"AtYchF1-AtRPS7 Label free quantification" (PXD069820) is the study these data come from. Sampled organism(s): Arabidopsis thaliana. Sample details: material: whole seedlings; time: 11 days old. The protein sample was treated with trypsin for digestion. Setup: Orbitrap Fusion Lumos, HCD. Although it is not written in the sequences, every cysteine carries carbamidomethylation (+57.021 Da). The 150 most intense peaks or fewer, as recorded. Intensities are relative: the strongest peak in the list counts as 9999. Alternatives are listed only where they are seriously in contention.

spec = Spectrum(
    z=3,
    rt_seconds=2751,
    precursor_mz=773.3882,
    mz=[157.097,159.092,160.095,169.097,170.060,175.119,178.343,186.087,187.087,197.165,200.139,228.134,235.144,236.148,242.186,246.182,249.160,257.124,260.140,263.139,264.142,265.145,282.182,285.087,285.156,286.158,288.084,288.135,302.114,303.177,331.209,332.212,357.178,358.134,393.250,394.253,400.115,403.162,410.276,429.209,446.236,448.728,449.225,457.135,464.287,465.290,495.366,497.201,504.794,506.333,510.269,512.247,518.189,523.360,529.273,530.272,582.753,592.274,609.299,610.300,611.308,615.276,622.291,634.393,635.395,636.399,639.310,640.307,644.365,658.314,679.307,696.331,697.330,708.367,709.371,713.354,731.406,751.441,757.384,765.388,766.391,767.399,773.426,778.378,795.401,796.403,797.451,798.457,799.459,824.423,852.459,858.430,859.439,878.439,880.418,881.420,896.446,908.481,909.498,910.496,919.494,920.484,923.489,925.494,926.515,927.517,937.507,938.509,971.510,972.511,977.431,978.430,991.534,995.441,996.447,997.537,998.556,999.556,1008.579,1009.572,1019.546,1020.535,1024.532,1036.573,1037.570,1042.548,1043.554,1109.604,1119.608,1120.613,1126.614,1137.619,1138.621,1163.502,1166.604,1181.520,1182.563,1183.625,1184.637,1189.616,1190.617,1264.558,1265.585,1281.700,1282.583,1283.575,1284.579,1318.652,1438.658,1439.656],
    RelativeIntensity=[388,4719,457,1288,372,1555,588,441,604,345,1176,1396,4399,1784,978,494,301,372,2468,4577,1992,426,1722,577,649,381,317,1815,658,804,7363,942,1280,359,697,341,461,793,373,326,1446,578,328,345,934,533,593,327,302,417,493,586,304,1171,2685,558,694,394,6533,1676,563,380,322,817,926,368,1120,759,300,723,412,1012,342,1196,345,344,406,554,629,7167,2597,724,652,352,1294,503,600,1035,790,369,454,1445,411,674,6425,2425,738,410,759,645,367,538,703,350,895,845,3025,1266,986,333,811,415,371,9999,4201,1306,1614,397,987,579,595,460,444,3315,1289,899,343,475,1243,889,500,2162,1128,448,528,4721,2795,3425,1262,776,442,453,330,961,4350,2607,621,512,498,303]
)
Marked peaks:
| m/z | ion |
|---|---|
| 157.10 | internal GV |
| 159.09 | immonium W |
| 160.10 | immonium W isotope |
| 169.10 | internal PA |
| 175.12 | y1 |
| 235.14 | internal VY-CO |
| 236.15 | internal VY-CO isotope |
| 242.19 | b2 |
| 260.14 | internal TW-CO |
| 263.14 | internal VY |
| 264.14 | internal VY isotope |
| 265.15 | internal VY 2nd isotope |
| 282.18 | b6-NH3(2+) |
| 288.08 | internal DDG |
| 288.14 | internal TW |
| 302.11 | internal WD |
| 331.21 | y3 |
| 332.21 | y3 isotope |
| 358.13 | internal GGNE |
| 393.25 | b4-NH3 |
| 394.25 | b4-NH3 isotope |
| 403.16 | internal TWD |
| 410.28 | b4 |
| 429.21 | y4-NH3 |
| 446.24 | y4 |
| 495.37 | a5 |
| 506.33 | b5-NH3 |
| 510.27 | internal PAIGGN |
| 518.19 | internal TWDD |
| 523.36 | b5 |
| 582.75 | y10-NH3(2+) |
| 592.27 | y5-NH3 |
| 609.30 | y5 |
| 610.30 | y5 isotope |
| 611.31 | y5 2nd isotope |
| 708.37 | y6 |
| 709.37 | y6 isotope |
| 751.44 | b8 |
| 765.39 | y7 |
| 766.39 | y7 isotope |
| 767.40 | y7 2nd isotope |
| 880.42 | y8 |
| 881.42 | y8 isotope |
| 919.49 | b10-H2O |
| 920.48 | b10-NH3 |
| 937.51 | b10 |
| 938.51 | b10 isotope |
| 977.43 | y9-H2O |
| 978.43 | y9-H2O isotope |
| 995.44 | y9 |
| 996.45 | y9 isotope |
| 1008.58 | a11 |
| 1019.55 | b11-NH3 |
| 1036.57 | b11 |
| 1037.57 | b11 isotope |
| 1119.61 | b12-H2O |
| 1120.61 | b12-H2O isotope |
| 1137.62 | b12 |
| 1138.62 | b12 isotope |
| 1163.50 | y10-H2O |
| 1181.52 | y10 |
| 1264.56 | y11-H2O |
| 1438.66 | y13 |
| 1439.66 | y13 isotope |
Sequence: KLPAIGGNEGVTWDDGVYDGVR
Posterior probability: 99%
Modified residues: none; Formula: C102H156N28O34; Mass error: +3.8 ppm; Intensity explained: 63%; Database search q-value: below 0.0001; Neutral mass: 2317.143 Da
Probably co-isolated: NLEFALTVEPNNGK (2+), giving b2 228.13, b3 357.18, y5 529.27, y6 658.31, y7 757.38, y8 858.43, y9 971.51, y10 1042.55, y11 1189.62